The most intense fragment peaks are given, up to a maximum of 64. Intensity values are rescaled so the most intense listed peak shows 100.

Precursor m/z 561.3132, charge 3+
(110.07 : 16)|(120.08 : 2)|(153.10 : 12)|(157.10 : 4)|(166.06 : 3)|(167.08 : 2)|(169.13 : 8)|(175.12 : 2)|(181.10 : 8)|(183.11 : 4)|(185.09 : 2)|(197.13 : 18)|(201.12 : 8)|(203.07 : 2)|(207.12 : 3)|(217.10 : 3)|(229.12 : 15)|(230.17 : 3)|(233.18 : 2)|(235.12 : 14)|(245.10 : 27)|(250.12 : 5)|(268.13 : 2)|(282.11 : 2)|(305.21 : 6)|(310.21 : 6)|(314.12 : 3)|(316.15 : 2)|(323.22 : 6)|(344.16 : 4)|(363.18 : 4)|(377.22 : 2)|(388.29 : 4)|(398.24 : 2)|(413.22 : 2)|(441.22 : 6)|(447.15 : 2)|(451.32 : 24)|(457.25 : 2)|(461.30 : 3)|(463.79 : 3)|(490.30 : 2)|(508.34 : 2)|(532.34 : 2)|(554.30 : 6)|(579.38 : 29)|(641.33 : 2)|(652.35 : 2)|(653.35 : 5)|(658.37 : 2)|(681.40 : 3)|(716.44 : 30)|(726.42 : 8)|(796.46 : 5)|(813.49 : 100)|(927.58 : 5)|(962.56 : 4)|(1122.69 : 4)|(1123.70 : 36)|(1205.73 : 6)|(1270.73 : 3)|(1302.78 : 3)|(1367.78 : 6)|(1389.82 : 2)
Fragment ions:
m/z 451.32: y1
m/z 579.38: y2
m/z 716.44: y3
m/z 813.49: y4
m/z 463.79: y5^2+
m/z 1122.69: y7
m/z 229.12: b2
m/z 316.15: b3
m/z 796.46: y4-17
m/z 1205.73: y8-64
m/z 1302.78: y9-64
m/z 1389.82: y10-64
m/z 201.12: a2
m/z 157.10: int. SP-28
m/z 167.08: int. SP-18
m/z 169.13: int. PV-28
m/z 185.09: int. SP
m/z 197.13: int. PV
m/z 203.07: int. DS
m/z 207.12: int. PH-28
m/z 217.10: int. PM[+15.9949]-28
m/z 235.12: int. PH
m/z 245.10: int. PM[+15.9949]
m/z 310.21: int. PVI
m/z 344.16: int. M[+15.9949]PV
m/z 363.18: int. PHQ
m/z 441.22: int. PM[+15.9949]PV
m/z 447.15: int. DSPM[+15.9949]
m/z 457.25: int. M[+15.9949]PVI
m/z 554.30: int. PM[+15.9949]PVI
m/z 110.07: H immonium
m/z 305.21: whole tag
Suggested sequence: IDSPM[+15.9949]PVIPHQK[+304.2071] (confidence 85%) / IDSP[+15.9949]MPVIPHQK[+304.2071] (confidence 10%)
Mods: oxidation on M5 and a TMTpro tag on K12 | Precursor error: -0.9 ppm | Protein match: LIM domain-binding protein 3-like isoform X1 (LOC103060090, A0A9F5MYT2) | Protein's organism: Python bivittatus

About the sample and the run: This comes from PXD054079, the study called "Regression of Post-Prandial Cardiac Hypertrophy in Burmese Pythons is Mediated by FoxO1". The biological source of the sample is Python bivittatus. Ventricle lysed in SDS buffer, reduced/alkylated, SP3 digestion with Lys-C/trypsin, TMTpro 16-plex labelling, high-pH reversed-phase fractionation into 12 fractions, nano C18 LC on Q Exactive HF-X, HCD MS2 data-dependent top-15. Experimental condition: material: heart ventricle tissue; mixed: pooled feeding timepoints (TMT multiplex). Proteins were cut into peptides with trypsin. Mass spectrometer: Q Exactive HF-X. Fragments with a clear isotope pattern were recalculated as singly charged ions.